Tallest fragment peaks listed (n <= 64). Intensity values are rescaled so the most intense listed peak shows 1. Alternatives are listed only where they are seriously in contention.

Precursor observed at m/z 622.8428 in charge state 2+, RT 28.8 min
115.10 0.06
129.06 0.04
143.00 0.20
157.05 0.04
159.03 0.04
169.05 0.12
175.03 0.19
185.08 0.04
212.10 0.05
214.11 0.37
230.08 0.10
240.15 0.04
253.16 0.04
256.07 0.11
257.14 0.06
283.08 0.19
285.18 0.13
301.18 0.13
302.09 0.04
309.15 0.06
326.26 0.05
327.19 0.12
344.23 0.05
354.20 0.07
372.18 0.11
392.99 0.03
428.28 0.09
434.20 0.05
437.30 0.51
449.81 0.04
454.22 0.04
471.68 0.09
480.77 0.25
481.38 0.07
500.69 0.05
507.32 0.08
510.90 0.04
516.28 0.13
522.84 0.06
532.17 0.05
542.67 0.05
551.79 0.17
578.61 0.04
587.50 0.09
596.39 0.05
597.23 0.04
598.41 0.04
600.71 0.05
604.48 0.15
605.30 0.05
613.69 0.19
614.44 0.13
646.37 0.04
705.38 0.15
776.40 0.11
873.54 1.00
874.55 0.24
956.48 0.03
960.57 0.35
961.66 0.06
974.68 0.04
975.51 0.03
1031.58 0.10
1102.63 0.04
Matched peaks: 175.03 is y1 +R; 434.20 is y3 +MK; 604.48 is y5 +GL; 705.38 is y6 +T; 776.40 is y7 +A; 873.54 is y8 +P; 437.30 is y8 2+; 960.57 is y9 +S; 480.77 is y9 2+; 1031.58 is y10 +A; 516.28 is y10 2+; 1102.63 is y11 +A; 551.79 is y11 2+; 587.50 is y12 2+ +A; 143.00 is b2 +AA; 214.11 is b3 +A; 285.18 is b4 +A; 372.18 is b5 +S; 157.05 is y1-H2O; 428.28 is y8-H2O 2+; 354.20 is b5-H2O; 115.10 is a2; 344.23 is a5; 613.69 is precursor-H2O 2+; 605.30 is y5 isotope; 874.55 is y8 isotope; 961.66 is y9 isotope
Putative IDs:
  AAAASPATGLMKR (confident)
Mods: none
Formula: C52H93N17O16S
Theoretical neutral mass: 1243.6707 Da
Precursor mass error: +0.3 ppm
Bond coverage: 10 of 12
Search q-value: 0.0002

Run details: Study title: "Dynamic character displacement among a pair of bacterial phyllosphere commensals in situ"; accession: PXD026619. The study's record names Rhizobium sp. Leaf68 and Sphingomonas sp. Leaf257. Two leaf commensal bacteria, Sphingomonas Leaf257 and Rhizobium Leaf68, were recovered from Arabidopsis phyllosphere after mono- or co-colonization and their proteomes compared. Growth on agar served as a reference to in planta conditions. The aim was to test whether co-occurrence shifts proteome allocation. The protease here was trypsin. Instrument and fragmentation method: Orbitrap Fusion, HCD. Fragments were measured at unit resolution, so match them within 0.5 m/z.